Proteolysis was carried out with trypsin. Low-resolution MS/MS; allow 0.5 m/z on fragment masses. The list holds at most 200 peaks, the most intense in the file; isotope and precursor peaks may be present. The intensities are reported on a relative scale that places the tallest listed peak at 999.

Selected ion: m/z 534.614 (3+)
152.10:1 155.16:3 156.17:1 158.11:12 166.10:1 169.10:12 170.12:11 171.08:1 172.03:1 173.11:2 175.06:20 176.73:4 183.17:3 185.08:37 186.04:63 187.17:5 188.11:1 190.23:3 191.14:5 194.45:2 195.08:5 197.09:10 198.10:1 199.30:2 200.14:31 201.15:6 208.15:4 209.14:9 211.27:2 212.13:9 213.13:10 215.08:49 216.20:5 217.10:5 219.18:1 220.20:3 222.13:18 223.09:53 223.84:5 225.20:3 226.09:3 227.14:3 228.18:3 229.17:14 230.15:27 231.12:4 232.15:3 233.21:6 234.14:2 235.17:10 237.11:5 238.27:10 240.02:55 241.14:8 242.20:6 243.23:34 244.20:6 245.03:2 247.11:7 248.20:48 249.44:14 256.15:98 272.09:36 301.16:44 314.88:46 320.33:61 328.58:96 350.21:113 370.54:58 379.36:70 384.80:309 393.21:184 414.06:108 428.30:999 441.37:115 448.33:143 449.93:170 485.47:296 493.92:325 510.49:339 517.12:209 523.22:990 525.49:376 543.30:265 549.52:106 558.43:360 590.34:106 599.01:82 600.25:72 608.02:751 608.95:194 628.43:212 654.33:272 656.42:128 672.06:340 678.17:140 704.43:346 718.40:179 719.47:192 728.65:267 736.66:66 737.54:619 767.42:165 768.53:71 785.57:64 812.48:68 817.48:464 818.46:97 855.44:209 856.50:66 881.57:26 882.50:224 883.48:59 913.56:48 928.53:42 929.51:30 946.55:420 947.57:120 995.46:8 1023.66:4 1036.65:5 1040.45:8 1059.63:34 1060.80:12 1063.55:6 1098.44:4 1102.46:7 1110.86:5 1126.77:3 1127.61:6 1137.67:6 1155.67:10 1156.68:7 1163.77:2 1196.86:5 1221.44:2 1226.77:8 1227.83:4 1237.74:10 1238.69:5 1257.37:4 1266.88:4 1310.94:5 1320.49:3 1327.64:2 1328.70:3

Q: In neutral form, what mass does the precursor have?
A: Applying (m/z − 1.00728) × 3 yields 1600.820 Da.

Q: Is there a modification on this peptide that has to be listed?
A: No.

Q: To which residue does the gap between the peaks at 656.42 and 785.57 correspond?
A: The spacing of 129.15 matches glutamate (E), whose residue mass is 129.04.

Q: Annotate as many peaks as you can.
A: 248.20 y2 +TK; 590.34 y5 +NEV; 704.43 y6 +N; 817.48 y7 +L; 946.55 y8 +E; 1059.63 y9 +I; 599.01 y10 2+ +H; 737.54 y12 2+ +YN; 543.30 b4; 272.09 b4 2+; 656.42 b5 +I; 328.58 b5 2+; 785.57 b6 +E; 393.21 b6 2+; 449.93 b7 2+ +L; 678.17 b11 2+; 230.15 y2-H2O; 928.53 y8-H2O; 767.42 b6-H2O; 881.57 b7-NH3; 719.47 b12-H2O 2+; 628.43 b10 2+ or a5; 728.65 b12 2+ or y12-H2O 2+; 768.53 b6-H2O iso1; 818.46 y7 iso1; 947.57 y8 iso1; 1060.80 y9 iso1

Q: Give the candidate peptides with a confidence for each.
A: KYNHIELNNEVTK
Probability: 99%

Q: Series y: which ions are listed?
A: y2, y5, y6, y7, y8, y9, y10 and y12.

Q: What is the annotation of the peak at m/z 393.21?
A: Identity of m/z 393.21: b6 2+ - the first 6 residues (KYNHIE), charge 2+.

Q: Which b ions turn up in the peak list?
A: b4, b5, b6, b7 and b11.

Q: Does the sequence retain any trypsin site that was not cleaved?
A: 1 (after K1).